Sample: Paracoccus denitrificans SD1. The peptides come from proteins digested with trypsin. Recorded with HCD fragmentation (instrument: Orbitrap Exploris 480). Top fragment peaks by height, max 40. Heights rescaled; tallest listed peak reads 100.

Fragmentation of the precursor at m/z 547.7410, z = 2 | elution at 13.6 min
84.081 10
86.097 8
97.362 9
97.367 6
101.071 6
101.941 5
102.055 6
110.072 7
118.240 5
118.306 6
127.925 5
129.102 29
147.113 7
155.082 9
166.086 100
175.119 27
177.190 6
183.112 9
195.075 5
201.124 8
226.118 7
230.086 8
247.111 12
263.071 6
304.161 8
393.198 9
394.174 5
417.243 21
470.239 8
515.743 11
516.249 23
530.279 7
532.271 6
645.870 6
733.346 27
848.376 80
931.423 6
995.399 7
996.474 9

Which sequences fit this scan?
VM(ox)DSNDIER, probability 99%

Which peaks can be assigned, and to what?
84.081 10 ?
86.097 8 imm(L/I)
97.362 9 ?
97.367 6 ?
101.071 6 ?
101.941 5 ?
102.055 6 imm(E)
110.072 7 ?
118.240 5 ?
118.306 6 ?
127.925 5 ?
129.102 29 ?
147.113 7 ?
155.082 9 ?
166.086 100 ?
175.119 27 y1
177.190 6 ?
183.112 9 b2-CH4SO
195.075 5 ?
201.124 8 ?
226.118 7 ?
230.086 8 ?
247.111 12 b2
263.071 6 ?
304.161 8 y2
393.198 9 ?
394.174 5 ?
417.243 21 y3
470.239 8 ?
515.743 11 p-CH4SO^2
516.249 23 ?
530.279 7 ?
532.271 6 y4
645.870 6 ?
733.346 27 y6
848.376 80 y7
931.423 6 ?
995.399 7 y8
996.474 9 ?

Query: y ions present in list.
y1, y2, y3, y4, y6, y7 and y8.

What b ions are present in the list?
b2.

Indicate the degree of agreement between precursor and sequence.
The m/z calculates to 547.7428, so the error is -3.2 ppm.